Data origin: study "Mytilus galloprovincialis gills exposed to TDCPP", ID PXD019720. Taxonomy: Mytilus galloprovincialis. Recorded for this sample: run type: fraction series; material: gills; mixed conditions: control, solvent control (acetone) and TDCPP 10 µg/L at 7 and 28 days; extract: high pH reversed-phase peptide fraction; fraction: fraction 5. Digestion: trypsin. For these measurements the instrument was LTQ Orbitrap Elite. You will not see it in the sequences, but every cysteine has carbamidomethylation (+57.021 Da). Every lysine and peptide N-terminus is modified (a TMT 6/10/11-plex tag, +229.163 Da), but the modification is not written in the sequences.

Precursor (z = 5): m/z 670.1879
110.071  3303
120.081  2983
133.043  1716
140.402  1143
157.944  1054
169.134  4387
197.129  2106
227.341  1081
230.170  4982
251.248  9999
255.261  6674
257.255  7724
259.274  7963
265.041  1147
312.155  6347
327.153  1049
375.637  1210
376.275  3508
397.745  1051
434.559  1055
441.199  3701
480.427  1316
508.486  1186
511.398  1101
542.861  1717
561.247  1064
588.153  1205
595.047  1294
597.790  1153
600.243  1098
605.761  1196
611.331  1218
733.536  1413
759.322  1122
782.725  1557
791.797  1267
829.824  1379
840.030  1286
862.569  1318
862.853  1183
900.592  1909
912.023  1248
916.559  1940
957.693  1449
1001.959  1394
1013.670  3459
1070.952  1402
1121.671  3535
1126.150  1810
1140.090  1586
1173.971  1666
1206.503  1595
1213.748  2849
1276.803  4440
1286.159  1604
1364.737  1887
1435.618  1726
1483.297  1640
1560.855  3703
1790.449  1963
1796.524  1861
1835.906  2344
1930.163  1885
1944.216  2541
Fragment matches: cleaved tag (230.170), y7 (1276.803), y1 (376.275), b5 (1013.670), immonium F (120.081), b7 (1213.748), b4 (900.592), b6^2 (542.861), immonium C(cam) (133.043), y2 (733.536), y3 (862.569)
Match: KDVVIAECGSLPVDEPFAVEKK
How sure: good
Modified residues: only the fixed ones
Formula: C140[13C]16H256N30[15N]4O43S
Calculated mass: 3345.9029 Da
Error: +0.1 ppm
Intensity explained: 20%
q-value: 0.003
Precursor neutral mass: 3345.903 Da
Residues whose order the peaks leave open: K1-V4, C8-E15, P16-V19